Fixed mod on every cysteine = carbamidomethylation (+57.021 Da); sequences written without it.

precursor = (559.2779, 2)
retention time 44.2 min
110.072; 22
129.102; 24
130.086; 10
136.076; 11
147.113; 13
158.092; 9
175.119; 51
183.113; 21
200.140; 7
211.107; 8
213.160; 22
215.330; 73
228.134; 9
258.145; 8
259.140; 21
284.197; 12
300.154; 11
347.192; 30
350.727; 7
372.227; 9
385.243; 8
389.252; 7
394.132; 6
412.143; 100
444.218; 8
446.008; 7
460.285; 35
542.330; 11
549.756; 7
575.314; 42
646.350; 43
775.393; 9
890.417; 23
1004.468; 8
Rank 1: LNDEAN[Deamidated]ALTR
Confidence: 99%
Mods: deamidation on N6
Calculated monoisotopic mass: 1116.5411 Da
Backbone bonds with an ion: 8 of 9
Precursor neutral mass: 1116.541 Da
Stretches of unproven order: L8-T9
Matched peaks: [(175.119, "y1"), (389.252, "y3"), (460.285, "y4"), (575.314, "y5"), (646.350, "y6"), (775.393, "y7"), (890.417, "y8"), (1004.468, "y9"), (228.134, "b2"), (158.092, "y1-17"), (259.140, "y2-17"), (372.227, "y3-17"), (211.107, "b2-17"), (200.140, "a2"), (300.154, "int N[Deamidated]AL")]

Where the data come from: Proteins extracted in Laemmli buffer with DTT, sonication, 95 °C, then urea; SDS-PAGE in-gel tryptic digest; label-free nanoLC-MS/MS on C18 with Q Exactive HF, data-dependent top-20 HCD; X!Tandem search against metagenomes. Conditions of this sample: organism: microbial mat metagenome (Epsilon- and Gammaproteobacteria); material: filamentous microbial biofilm; setting: shallow-water marine gas vent, about 3 m depth; extract: total protein, Laemmli buffer and urea, in-gel trypsin digest; method: label-free nanoLC-MS/MS, C18, Q Exactive HF, data-dependent acquisition. Proteins were subjected to digestion with trypsin.